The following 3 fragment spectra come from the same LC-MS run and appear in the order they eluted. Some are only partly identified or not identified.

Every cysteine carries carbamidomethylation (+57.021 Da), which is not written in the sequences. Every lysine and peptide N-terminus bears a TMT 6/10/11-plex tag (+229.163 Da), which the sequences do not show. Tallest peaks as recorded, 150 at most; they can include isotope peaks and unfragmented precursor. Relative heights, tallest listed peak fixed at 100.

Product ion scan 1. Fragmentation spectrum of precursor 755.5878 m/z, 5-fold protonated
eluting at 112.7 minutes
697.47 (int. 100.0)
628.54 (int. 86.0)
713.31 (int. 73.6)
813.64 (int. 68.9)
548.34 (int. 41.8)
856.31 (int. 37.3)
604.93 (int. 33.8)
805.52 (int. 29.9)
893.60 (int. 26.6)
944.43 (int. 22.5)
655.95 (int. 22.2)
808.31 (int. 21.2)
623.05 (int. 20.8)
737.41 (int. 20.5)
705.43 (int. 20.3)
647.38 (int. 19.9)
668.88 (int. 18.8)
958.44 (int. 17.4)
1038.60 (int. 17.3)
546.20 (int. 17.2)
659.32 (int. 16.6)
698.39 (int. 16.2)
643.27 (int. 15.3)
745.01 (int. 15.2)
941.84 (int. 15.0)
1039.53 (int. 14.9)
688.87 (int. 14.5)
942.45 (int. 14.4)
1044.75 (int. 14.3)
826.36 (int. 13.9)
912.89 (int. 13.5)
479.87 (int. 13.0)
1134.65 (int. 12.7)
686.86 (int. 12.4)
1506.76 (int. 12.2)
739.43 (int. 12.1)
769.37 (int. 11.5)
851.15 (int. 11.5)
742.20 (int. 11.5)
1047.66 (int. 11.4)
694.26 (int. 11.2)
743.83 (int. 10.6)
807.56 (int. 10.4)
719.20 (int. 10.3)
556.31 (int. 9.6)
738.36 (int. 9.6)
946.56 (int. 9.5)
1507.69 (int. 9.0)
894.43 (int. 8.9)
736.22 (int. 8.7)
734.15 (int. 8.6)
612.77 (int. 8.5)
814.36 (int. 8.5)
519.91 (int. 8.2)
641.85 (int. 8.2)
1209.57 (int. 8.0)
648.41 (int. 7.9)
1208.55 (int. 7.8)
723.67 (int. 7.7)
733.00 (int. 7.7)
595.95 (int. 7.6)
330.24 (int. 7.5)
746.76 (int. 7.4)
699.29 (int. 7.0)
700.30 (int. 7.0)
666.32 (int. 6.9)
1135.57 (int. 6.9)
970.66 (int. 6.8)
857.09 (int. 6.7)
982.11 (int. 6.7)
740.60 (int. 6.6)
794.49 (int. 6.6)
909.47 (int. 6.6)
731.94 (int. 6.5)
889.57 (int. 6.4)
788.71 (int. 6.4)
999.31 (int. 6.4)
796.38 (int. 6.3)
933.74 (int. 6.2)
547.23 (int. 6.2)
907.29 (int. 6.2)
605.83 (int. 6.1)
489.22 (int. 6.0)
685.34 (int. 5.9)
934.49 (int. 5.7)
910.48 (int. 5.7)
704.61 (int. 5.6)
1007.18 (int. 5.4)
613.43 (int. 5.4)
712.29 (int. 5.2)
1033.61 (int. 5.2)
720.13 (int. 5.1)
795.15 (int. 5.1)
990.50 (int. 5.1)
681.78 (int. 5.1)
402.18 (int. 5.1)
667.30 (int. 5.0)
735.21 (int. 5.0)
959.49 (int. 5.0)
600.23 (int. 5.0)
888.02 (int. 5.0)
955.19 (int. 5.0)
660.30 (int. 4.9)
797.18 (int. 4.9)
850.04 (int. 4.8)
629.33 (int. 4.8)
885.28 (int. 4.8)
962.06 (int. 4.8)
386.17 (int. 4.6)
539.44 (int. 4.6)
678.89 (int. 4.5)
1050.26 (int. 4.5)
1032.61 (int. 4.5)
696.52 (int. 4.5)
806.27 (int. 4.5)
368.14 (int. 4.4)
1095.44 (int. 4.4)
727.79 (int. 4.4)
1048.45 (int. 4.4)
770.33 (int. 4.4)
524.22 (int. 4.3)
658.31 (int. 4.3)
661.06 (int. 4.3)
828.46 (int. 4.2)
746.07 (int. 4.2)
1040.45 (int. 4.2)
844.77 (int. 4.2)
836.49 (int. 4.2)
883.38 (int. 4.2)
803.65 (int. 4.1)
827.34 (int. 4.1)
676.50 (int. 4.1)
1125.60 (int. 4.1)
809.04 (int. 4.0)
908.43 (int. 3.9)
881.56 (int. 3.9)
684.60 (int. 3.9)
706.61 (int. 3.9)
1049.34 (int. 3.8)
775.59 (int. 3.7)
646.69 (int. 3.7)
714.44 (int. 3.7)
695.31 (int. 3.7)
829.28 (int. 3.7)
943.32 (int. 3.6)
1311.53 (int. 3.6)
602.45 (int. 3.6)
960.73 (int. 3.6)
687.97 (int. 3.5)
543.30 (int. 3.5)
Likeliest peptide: GDSGPP(ox)GPQGLQGIP(ox)GTGGPP(ox)GENGKP(ox)GEP(ox)GP(ox)K
Assignment confidence: moderate, 70%
Observed mass: 3772.903 Da
Fragment assignments: 402.18 [b2]; 479.87 [y7^2]; 546.20 [b4 or y3]; 548.34 [b10^2]; 604.93 [b11^2]; 643.27 [b5]; 659.32 [y4]; 660.30 [y4+i]; 686.86 [y9^2]; 697.47 [b13^2]; 719.20 [y18^3]; 743.83 [y10^2]; 813.64 [y21^3]; 856.31 [y22^3]; 893.60 [y13^2]; 912.89 [y24^3]; 946.56 [b19^2]; 958.44 [y7]; 959.49 [y7+i]; 1038.60 [b9 or y28-H2O^3]; 1044.75 [y28^3]; 1095.44 [b10]; 1134.65 [y19^2]; 1208.55 [b11]; 1506.76 [b14]; 1507.69 [b14+i]

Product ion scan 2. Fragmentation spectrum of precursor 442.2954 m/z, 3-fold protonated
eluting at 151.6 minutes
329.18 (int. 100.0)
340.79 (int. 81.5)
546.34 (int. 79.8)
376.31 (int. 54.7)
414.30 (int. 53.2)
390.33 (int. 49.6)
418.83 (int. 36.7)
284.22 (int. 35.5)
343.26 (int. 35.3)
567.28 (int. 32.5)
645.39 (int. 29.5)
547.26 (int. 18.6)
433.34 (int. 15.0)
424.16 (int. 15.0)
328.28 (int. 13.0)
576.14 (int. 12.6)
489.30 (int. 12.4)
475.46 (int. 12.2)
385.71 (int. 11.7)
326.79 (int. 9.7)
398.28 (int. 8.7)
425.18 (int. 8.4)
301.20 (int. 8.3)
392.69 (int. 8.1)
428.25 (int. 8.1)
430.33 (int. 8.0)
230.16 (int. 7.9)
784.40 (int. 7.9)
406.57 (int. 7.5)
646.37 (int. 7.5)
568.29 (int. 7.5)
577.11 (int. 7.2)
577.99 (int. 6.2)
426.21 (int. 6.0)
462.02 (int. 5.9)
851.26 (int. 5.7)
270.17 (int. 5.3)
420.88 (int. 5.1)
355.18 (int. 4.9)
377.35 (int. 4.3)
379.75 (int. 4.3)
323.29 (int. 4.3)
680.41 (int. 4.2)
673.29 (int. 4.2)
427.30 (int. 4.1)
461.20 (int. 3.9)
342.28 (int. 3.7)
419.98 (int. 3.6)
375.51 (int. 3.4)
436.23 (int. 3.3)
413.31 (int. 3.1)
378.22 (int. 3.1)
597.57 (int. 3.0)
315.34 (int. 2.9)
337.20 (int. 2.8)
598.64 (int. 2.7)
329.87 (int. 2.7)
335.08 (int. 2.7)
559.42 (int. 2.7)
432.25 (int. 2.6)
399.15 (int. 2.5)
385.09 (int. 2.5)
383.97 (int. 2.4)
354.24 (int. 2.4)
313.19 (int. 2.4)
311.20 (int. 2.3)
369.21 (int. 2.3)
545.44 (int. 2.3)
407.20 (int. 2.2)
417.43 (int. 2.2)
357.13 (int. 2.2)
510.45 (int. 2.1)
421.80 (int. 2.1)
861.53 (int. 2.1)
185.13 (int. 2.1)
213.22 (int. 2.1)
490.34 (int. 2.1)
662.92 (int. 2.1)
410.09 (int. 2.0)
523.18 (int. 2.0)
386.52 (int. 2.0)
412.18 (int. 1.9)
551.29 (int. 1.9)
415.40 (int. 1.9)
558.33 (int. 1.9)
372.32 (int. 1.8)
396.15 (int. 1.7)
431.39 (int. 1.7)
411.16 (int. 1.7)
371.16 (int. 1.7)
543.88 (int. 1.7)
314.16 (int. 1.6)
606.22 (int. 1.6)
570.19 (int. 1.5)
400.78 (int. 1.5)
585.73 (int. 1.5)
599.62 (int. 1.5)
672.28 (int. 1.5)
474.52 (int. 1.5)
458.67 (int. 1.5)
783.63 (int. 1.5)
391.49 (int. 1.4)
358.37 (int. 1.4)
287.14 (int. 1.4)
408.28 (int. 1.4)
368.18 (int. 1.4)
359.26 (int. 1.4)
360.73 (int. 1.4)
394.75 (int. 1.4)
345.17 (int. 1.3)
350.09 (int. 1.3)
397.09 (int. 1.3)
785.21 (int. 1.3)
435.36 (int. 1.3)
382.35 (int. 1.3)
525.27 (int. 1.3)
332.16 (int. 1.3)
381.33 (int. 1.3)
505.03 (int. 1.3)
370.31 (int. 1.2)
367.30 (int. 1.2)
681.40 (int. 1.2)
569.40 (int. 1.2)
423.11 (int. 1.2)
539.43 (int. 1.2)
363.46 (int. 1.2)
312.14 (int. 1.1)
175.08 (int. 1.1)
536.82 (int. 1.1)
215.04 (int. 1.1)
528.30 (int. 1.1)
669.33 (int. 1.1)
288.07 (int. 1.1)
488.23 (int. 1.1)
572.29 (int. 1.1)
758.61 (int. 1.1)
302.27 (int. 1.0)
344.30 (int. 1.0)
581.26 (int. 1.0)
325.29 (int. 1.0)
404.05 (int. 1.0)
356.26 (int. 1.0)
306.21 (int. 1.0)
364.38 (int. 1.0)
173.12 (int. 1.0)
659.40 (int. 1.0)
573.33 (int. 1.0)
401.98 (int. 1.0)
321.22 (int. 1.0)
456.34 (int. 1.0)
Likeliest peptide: ALH(ox)LVGLK
Assignment confidence: moderate, 75%
Observed mass: 1323.864 Da
Fragment assignments: 284.22 [b3^2]; 301.20 [b1]; 323.29 [y4^2]; 340.79 [b4^2]; 376.31 [y1]; 377.35 [y1+i]; 379.75 [y5^2]; 390.33 [b5^2]; 414.30 [b2]; 415.40 [b2+i]; 418.83 [b6^2]; 475.46 [b7^2]; 489.30 [y2]; 490.34 [y2+i]; 546.34 [y3]; 547.26 [y3+i]; 567.28 [b3]; 568.29 [b3+i]; 645.39 [y4]; 646.37 [y4+i]; 680.41 [b4]; 681.40 [b4+i]

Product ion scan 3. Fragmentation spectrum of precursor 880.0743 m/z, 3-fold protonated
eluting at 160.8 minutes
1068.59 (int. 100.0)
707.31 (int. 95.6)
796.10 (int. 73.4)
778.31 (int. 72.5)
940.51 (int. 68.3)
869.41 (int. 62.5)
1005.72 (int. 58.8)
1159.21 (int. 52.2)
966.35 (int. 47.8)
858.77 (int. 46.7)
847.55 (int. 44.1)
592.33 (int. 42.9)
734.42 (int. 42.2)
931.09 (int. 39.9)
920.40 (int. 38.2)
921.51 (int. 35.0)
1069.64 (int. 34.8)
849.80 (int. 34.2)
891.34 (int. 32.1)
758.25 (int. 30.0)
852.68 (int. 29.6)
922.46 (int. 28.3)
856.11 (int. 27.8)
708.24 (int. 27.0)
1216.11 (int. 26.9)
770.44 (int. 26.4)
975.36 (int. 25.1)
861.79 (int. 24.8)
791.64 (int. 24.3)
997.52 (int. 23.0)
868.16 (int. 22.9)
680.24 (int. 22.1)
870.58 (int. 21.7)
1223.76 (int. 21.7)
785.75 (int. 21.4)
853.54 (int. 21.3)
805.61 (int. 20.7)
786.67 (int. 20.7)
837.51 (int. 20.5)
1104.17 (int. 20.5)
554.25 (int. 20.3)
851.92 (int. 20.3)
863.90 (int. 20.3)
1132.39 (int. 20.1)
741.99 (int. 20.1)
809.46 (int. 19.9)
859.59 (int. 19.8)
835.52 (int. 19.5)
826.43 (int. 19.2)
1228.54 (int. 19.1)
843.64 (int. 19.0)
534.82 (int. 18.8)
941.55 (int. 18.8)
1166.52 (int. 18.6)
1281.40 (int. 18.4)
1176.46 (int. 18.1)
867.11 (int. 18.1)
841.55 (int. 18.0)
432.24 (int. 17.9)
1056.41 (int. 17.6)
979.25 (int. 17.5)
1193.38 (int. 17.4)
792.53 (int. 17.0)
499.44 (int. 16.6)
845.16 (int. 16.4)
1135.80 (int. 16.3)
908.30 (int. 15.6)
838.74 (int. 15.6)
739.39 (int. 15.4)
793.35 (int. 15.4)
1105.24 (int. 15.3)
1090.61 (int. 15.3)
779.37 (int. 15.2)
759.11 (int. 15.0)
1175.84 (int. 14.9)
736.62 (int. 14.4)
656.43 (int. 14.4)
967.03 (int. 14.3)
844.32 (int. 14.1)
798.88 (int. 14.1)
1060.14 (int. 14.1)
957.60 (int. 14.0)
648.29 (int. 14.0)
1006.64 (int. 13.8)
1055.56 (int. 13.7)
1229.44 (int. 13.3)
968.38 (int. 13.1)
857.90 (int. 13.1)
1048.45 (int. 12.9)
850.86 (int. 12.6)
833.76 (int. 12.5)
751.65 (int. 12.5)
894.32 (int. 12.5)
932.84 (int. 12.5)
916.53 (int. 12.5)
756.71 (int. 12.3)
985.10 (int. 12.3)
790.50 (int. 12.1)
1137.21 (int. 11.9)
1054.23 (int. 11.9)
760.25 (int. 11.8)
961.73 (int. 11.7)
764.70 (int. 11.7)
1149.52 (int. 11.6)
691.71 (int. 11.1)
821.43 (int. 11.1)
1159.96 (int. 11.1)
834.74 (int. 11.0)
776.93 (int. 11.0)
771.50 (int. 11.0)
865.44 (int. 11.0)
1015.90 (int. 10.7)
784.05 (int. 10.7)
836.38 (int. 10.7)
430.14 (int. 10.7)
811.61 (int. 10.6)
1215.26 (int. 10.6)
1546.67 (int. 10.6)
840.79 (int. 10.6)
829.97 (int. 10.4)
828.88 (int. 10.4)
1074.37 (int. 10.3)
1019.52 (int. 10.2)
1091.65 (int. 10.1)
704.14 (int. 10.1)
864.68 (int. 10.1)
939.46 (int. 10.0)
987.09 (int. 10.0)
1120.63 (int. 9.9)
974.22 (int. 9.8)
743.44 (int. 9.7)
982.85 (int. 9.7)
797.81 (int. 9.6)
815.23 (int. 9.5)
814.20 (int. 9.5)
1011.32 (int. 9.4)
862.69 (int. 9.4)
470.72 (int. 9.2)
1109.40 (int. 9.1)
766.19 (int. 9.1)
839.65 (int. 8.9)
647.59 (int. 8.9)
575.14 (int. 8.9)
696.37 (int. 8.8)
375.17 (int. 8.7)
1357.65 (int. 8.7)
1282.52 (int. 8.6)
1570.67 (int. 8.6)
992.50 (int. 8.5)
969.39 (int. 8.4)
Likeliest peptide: LSPENVAGACEDGW(diox)LADCGSLR
Assignment confidence: high, 85%
Mods: dioxidation on W14
Formula: C106[13C]4H173N30[15N]O40S2
Monoisotopic mass: 2637.2002 Da
Organism: Mus musculus
Observed mass: 2637.201 Da
Fragment assignments: 375.17 [y3]; 432.24 [y4]; 592.33 [y5]; 656.43 [b4]; 707.31 [y6]; 708.24 [y6+i]; 770.44 [b5]; 771.50 [b5+i]; 778.31 [y7]; 779.37 [y7+i]; 821.43 [y14^2]; 849.80 [y15^2]; 869.41 [b6]; 870.58 [b6+i]; 891.34 [y8]; 931.09 [b15^2]; 940.51 [b7]; 941.55 [b7+i]; 966.35 [b16^2]; 997.52 [b8]; 1056.41 [y19^2]; 1068.59 [b9]; 1069.64 [b9+i]; 1104.17 [b18^2]; 1109.40 [y9]; 1149.52 [y10-NH3]; 1166.52 [y10]; 1228.54 [b10]; 1229.44 [b10+i]; 1357.65 [b11]; 1570.67 [y13]

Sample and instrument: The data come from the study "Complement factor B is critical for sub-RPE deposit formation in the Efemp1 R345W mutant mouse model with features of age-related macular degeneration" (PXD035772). The sample was sourced from Mus musculus. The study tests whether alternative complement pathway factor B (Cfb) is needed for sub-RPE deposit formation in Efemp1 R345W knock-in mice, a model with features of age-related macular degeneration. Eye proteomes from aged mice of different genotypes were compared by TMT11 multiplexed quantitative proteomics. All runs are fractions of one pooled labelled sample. The peptides result from digestion with trypsin. MS2 spectra: CID, acquired on Orbitrap Fusion Lumos. Fragment masses are of low resolution, good to about 0.5 m/z.